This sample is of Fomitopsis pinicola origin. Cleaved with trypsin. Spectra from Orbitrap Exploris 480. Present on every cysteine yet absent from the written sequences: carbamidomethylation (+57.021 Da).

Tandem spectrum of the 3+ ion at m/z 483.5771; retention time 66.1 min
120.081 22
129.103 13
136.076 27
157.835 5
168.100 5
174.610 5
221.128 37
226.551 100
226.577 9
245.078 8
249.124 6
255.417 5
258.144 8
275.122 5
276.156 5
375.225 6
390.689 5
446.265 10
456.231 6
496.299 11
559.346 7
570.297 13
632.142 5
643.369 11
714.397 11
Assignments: y4 496.30, y5 643.37, y6 714.40, b2 249.12, a2 221.13, immonium F 120.08
Suggested sequence: TFEDELAFHIAR (90%)
Theoretical neutral mass: 1447.7096 Da
Backbone bonds with an ion: 4 of 11
Source protein: UDP-N-acetylglucosamine diphosphorylase (FOMPIDRAFT_1150677, S8DVN1)
Position in protein: 353-364
Order taken from the database: T1-F2, E3-L6, H9-R12